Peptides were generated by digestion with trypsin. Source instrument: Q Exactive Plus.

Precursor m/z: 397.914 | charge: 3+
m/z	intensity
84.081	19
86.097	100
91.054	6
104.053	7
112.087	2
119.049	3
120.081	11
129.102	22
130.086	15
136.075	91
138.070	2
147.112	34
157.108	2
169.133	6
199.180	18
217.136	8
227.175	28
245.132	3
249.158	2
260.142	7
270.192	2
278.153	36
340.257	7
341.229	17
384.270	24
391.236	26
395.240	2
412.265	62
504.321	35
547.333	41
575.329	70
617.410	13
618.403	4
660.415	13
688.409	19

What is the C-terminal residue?
Lysine (K)

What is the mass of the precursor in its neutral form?
The m/z less the proton mass (1.00728), all multiplied by 3, is 1190.720 Da.

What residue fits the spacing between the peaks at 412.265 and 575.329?
A residue mass of 163.063, that of tyrosine (Y), matches the observed gap of 163.064.

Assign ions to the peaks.
- 147.112: y1 +K
- 278.153: y2 +M
- 391.236: y3 +L
- 504.321: y4 +L
- 617.410: y5 +L
- 270.192: b2 +RL
- 341.229: b3 +A
- 412.265: b4 +A
- 575.329: b5 +Y
- 688.409: b6 +L
- 129.102: y1-H2O
- 130.086: y1-NH3
- 260.142: y2-H2O
- 395.240: b4-NH3
- 384.270: a4
- 547.333: a5
- 660.415: a6
- 199.180: LL-CO internal
- 217.136: LM-CO internal
- 227.175: LL internal
- 245.132: LM internal
- 340.257: LLL internal
- 84.081: K-NH3 immonium
- 86.097: L/I immonium
- 104.053: M immonium
- 112.087: R-NH3 immonium
- 136.075: Y immonium

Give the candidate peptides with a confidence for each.
RLAAYLLLMK [99%]

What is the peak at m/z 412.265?
At m/z 412.265: b4, corresponding to the first 4 residues (RLAA), charge 1+.